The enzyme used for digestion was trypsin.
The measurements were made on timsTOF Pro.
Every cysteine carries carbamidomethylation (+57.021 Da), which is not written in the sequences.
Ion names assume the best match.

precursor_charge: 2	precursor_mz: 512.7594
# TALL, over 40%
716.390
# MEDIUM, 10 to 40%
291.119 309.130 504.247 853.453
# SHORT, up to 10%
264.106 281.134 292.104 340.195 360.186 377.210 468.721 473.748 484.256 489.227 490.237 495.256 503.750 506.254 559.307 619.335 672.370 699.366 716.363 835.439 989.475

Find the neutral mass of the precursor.
The value is 1023.504 Da, the product of (m/z − 1.00728) and 2.

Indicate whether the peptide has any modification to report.
No, none to report.

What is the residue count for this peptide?
Residues: 9.

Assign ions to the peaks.
* 377.210 = y3+ +TTR
* 506.254 = y4+ +E
* 619.335 = y5+ +I
* 716.390 = y6+ +P
* 853.453 = y7+ +H
* 484.256 = y8++ +N
* 309.130 = b3+ +GNH
* 360.186 = y3-NH3+
* 489.227 = y4-NH3+
* 699.366 = y6-NH3+
* 835.439 = y7-H2O+
* 291.119 = b3-H2O+
* 292.104 = b3-NH3+
* 281.134 = a3+
* 503.750 = parent-H2O++
* 504.247 = parent-NH3++

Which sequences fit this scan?
GNHPIETTR
Conf.: 0.99

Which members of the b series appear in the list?
b3.